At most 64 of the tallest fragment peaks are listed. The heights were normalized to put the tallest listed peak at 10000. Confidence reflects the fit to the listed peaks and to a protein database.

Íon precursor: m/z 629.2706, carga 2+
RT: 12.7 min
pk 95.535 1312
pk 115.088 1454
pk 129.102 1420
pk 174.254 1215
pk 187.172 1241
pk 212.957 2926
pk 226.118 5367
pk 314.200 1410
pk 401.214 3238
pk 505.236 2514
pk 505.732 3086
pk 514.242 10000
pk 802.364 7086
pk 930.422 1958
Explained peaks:
401.214: y3 +PER
802.364: y7
930.422: y8 +Q
514.242: y9++ +P
505.236: y9-H2O++
505.732: y9-NH3++
226.118: internal PQ
Assignment: DDPQGNTEPER [good]
Calculated mass: 1256.5269 Da
Backbone bonds with an ion: 4 of 10
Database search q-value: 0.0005
From protein: Coiled-coil domain containing 50 (CCDC50, A0A3Q1MBX8)
Organism: Bos taurus
Neutral mass: 1256.527 Da

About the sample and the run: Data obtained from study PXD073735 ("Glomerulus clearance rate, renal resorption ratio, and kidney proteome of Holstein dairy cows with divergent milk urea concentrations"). Origin (species): Bos taurus. Experimental condition: strain: German Holstein; material: kidney cortex and medulla; medium: total mixed ration, 15% crude protein. Peptides were generated by digestion with trypsin. For these measurements the instrument was Q Exactive HF.